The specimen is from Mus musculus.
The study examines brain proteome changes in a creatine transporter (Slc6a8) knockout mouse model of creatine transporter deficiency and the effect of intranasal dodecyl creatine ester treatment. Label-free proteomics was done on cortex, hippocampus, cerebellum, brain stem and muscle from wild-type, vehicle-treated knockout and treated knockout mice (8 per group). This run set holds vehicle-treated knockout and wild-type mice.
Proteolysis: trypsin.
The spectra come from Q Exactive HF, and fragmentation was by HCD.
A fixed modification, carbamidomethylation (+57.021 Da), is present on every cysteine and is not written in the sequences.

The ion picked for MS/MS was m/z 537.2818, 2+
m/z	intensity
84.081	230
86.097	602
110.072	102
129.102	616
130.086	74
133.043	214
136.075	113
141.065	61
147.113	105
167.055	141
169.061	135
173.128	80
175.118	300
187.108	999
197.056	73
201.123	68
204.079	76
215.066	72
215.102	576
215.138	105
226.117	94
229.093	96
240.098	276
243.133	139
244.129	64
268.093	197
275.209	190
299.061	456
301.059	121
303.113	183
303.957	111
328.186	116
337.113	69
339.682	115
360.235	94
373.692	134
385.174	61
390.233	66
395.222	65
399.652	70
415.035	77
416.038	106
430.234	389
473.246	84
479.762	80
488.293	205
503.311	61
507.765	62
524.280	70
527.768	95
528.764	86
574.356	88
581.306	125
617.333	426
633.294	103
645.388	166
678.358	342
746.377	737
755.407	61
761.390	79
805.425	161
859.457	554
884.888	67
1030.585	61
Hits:
1) DVIEEQGKR, high
Calculated mass: 1072.5513 Da
Error: -2.1 ppm
Bond coverage: 6 of 8
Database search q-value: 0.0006
Protein match: Ryanodine receptor 1 (Ryr1, E9PZQ0)
Position in protein: 3944-3952
Interpreted peaks: y1+ 175.118, y3+ 360.235, y4+ 488.293, y5+ 617.333, y6+ 746.377, y6++ 373.692, y7+ 859.457, y7++ 430.234, b2+ 215.102, b3+ 328.186, a2+ 187.108, p-NH3++ 528.764, int(IE-CO) 215.138, int(IE) 243.133, imm K-NH3 84.081, imm L/I 86.097